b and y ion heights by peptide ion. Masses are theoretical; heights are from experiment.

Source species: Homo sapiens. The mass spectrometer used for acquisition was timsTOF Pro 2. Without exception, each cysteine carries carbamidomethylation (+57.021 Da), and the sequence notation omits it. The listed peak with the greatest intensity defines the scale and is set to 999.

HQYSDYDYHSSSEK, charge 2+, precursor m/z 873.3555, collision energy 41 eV
[
peak_mz:276.1554 rel:999 annotation:y2
peak_mz:363.1874 rel:922 annotation:y3
peak_mz:450.2195 rel:811 annotation:y4
peak_mz:537.2515 rel:393 annotation:y5
peak_mz:674.3104 rel:248 annotation:y6
peak_mz:794.3104 rel:726 annotation:b6
peak_mz:837.3737 rel:888 annotation:y7
peak_mz:1209.4596 rel:606 annotation:b9
peak_mz:1317.5229 rel:726 annotation:y11
]

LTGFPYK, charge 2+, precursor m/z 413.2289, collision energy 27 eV
[
peak_mz:310.1761 rel:880 annotation:y2
peak_mz:407.2289 rel:999 annotation:y3
peak_mz:516.2817 rel:740 annotation:b5
peak_mz:554.2973 rel:517 annotation:y4
peak_mz:611.3188 rel:154 annotation:y5
]

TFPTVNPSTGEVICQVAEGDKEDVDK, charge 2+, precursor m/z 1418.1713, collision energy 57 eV
[
peak_mz:361.2082 rel:999 annotation:y3
peak_mz:447.2238 rel:655 annotation:b4
peak_mz:476.2351 rel:770 annotation:y4
peak_mz:660.3351 rel:720 annotation:b6
peak_mz:733.3727 rel:884 annotation:y6
peak_mz:757.3879 rel:843 annotation:b7
peak_mz:905.4211 rel:246 annotation:y8
peak_mz:1131.5317 rel:802 annotation:b11
peak_mz:1204.5692 rel:565 annotation:y11
peak_mz:1332.6278 rel:549 annotation:y12
]

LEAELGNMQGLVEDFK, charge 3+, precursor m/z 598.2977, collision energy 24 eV
[
peak_mz:314.1711 rel:488 annotation:b3
peak_mz:409.2082 rel:870 annotation:y3
peak_mz:443.2137 rel:535 annotation:b4
peak_mz:468.2453 rel:153 annotation:y8^2+
peak_mz:533.7655 rel:612 annotation:y9^2+
peak_mz:538.2507 rel:445 annotation:y4
peak_mz:556.2977 rel:636 annotation:b5
peak_mz:613.3192 rel:631 annotation:b6
peak_mz:619.2977 rel:999 annotation:y11^2+
peak_mz:637.3192 rel:607 annotation:y5
peak_mz:675.8397 rel:860 annotation:y12^2+
peak_mz:727.3621 rel:832 annotation:b7
peak_mz:750.4033 rel:631 annotation:y6
peak_mz:775.8796 rel:425 annotation:y14^2+
peak_mz:807.4247 rel:478 annotation:y7
peak_mz:858.4026 rel:540 annotation:b8
peak_mz:935.4833 rel:621 annotation:y8
peak_mz:986.4612 rel:454 annotation:b9
peak_mz:1043.4827 rel:354 annotation:b10
peak_mz:1156.5667 rel:268 annotation:b11
peak_mz:1237.5881 rel:387 annotation:y11
]

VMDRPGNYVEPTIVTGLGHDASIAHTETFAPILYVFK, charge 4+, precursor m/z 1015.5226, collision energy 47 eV
[
peak_mz:294.1812 rel:362 annotation:y2
peak_mz:346.1431 rel:274 annotation:b3
peak_mz:393.2496 rel:488 annotation:y3
peak_mz:440.2706 rel:248 annotation:y7^2+
peak_mz:467.2160 rel:441 annotation:b8^2+
peak_mz:502.2442 rel:342 annotation:b4
peak_mz:516.7502 rel:241 annotation:b9^2+
peak_mz:556.3130 rel:819 annotation:y4
peak_mz:581.2715 rel:209 annotation:b10^2+
peak_mz:629.7979 rel:389 annotation:b11^2+
peak_mz:656.3185 rel:175 annotation:b6
peak_mz:669.3970 rel:396 annotation:y5
peak_mz:680.3217 rel:749 annotation:b12^2+
peak_mz:714.8923 rel:166 annotation:y12^2+
peak_mz:736.8638 rel:504 annotation:b13^2+
peak_mz:770.3614 rel:457 annotation:b7
peak_mz:782.4811 rel:155 annotation:y6
peak_mz:783.4218 rel:439 annotation:y13^2+
peak_mz:786.3979 rel:243 annotation:b14^2+
peak_mz:836.9218 rel:196 annotation:b15^2+
peak_mz:865.4326 rel:290 annotation:b16^2+
peak_mz:875.4824 rel:358 annotation:y15^2+
peak_mz:879.5339 rel:574 annotation:y7
peak_mz:921.9745 rel:160 annotation:b17^2+
peak_mz:933.4247 rel:648 annotation:b8
peak_mz:950.4853 rel:27 annotation:b18^2+
peak_mz:950.5710 rel:873 annotation:y8
peak_mz:954.5169 rel:506 annotation:y17^2+
peak_mz:1012.0304 rel:999 annotation:y18^2+
peak_mz:1019.0148 rel:216 annotation:b19^2+
peak_mz:1032.4932 rel:268 annotation:b9
peak_mz:1076.5282 rel:101 annotation:b20^2+
peak_mz:1080.5598 rel:461 annotation:y19^2+
peak_mz:1097.6394 rel:158 annotation:y9
peak_mz:1109.0706 rel:405 annotation:y20^2+
peak_mz:1112.0468 rel:225 annotation:b21^2+
peak_mz:1155.5627 rel:103 annotation:b22^2+
peak_mz:1161.5358 rel:461 annotation:b10
peak_mz:1165.6127 rel:508 annotation:y21^2+
peak_mz:1194.1233 rel:470 annotation:y22^2+
peak_mz:1198.6870 rel:146 annotation:y10
peak_mz:1212.1049 rel:133 annotation:b23^2+
peak_mz:1244.6472 rel:360 annotation:y23^2+
peak_mz:1247.6234 rel:243 annotation:b24^2+
peak_mz:1258.5885 rel:20 annotation:b11
peak_mz:1294.1814 rel:364 annotation:y24^2+
peak_mz:1316.1528 rel:214 annotation:b25^2+
peak_mz:1327.7296 rel:50 annotation:y11
peak_mz:1350.7234 rel:194 annotation:y25^2+
peak_mz:1359.6361 rel:198 annotation:b12
peak_mz:1401.2473 rel:52 annotation:y26^2+
peak_mz:1428.7773 rel:236 annotation:y12
peak_mz:1449.7737 rel:175 annotation:y27^2+
peak_mz:1472.7202 rel:117 annotation:b13
peak_mz:1481.7218 rel:103 annotation:b28^2+
peak_mz:1514.2949 rel:137 annotation:y28^2+
peak_mz:1555.2560 rel:115 annotation:b29^2+
peak_mz:1565.8363 rel:189 annotation:y13
peak_mz:1571.7887 rel:52 annotation:b14
peak_mz:1590.7745 rel:103 annotation:b30^2+
]

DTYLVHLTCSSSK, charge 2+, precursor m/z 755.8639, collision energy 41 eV
[
peak_mz:380.1452 rel:563 annotation:b3
peak_mz:408.2089 rel:666 annotation:y4
peak_mz:493.2293 rel:634 annotation:b4
peak_mz:568.2396 rel:506 annotation:y5
peak_mz:592.2977 rel:423 annotation:b5
peak_mz:669.2872 rel:839 annotation:y6
peak_mz:729.3566 rel:282 annotation:b6
peak_mz:782.3713 rel:583 annotation:y7
peak_mz:919.4302 rel:999 annotation:y8
peak_mz:1018.4986 rel:909 annotation:y9
peak_mz:1131.5826 rel:602 annotation:y10
]

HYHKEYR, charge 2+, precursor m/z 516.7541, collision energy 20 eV
[
peak_mz:301.1295 rel:382 annotation:b2
peak_mz:338.1823 rel:847 annotation:y2
peak_mz:438.1884 rel:780 annotation:b3
peak_mz:467.2249 rel:999 annotation:y3
peak_mz:566.2834 rel:443 annotation:b4
peak_mz:595.3198 rel:533 annotation:y4
peak_mz:695.3260 rel:690 annotation:b5
peak_mz:732.3787 rel:898 annotation:y5
peak_mz:895.4421 rel:645 annotation:y6
]